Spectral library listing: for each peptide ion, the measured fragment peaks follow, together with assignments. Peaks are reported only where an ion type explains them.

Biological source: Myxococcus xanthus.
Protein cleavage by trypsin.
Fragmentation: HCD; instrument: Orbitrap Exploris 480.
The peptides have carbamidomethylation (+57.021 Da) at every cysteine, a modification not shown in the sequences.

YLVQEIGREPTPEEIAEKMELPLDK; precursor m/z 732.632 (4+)
{262.14, 14} y2,{277.15, 69} b2,{356.15, 8} internal PEE,{472.27, 25} y4,
{547.95, 7} y14^3,{587.32, 9} y10^2,{714.40, 14} y6,{728.04, 11} y19^3,
{765.73, 7} y20^3,{808.75, 19} y21^3,{812.43, 11} y14-H2O^2,{821.42, 22} b14^2,
{821.92, 27} b14^2 isotope,{845.44, 27} y7,{851.44, 64} y22^3,{884.46, 100} y23^3,
{911.46, 8} y16-H2O^2,{922.16, 14} y24^3,{973.54, 15} y8,{1102.59, 23} y9,
{1173.62, 10} y10,{1203.63, 23} y21-H2O^2
Confidence: confident, 99%

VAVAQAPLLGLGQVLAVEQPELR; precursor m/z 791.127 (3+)
{270.18, 18} b3,{285.16, 8} internal GQV,{288.20, 11} y2,{299.17, 12} internal VAQ,
{341.22, 11} b4,{370.21, 8} internal AVAQ,{469.28, 18} b5,{497.27, 8} y4-NH3,
{514.30, 41} y4,{540.32, 23} b6,{642.36, 27} y5,{750.45, 17} b8,
{771.40, 57} y6,{863.53, 17} b9,{870.47, 68} y7,{920.56, 27} b10,
{941.51, 100} y8,{1033.64, 11} b11,{1054.59, 82} y9,{1153.67, 20} y10,
{1218.72, 20} b13,{1338.74, 9} y12
Confidence: confident, 99%